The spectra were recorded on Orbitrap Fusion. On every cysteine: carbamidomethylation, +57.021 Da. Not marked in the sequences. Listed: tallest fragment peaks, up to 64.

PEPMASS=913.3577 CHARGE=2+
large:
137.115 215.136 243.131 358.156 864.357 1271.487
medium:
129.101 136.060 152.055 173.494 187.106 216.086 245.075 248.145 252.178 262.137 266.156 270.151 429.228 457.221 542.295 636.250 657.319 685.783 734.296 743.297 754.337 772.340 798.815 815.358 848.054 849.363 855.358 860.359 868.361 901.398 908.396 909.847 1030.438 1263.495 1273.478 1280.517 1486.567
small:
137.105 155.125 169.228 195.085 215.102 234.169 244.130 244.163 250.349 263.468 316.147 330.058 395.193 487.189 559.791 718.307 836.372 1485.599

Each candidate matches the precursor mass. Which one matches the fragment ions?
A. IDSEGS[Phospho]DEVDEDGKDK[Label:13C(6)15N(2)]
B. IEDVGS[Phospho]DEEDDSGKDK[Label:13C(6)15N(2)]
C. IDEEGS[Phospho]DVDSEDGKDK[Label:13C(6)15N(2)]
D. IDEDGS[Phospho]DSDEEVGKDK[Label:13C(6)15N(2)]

Choice B (IEDVGS[Phospho]DEEDDSGKDK[Label:13C(6)15N(2)]).

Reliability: 99%
Fragment matches: [(137.12, "y1-H2O"), (155.13, "y1"), (187.11, "int. DV-CO"), (215.10, "int. DV"), (215.14, "a2"), (243.13, "b2"), (244.13, "int. KD"), (245.08, "int. ED"), (270.15, "y2"), (358.16, "b3"), (429.23, "a4"), (457.22, "b4"), (542.30, "y5"), (636.25, "y12-H3PO4++"), (657.32, "y6"), (685.78, "y13-H3PO4++"), (743.30, "y14-H3PO4++"), (754.34, "y7-H2O"), (772.34, "y7"), (864.36, "p-H3PO4++"), (901.40, "y8"), (1030.44, "y9"), (1271.49, "y12-H3PO4"), (1485.60, "y14-H3PO4")]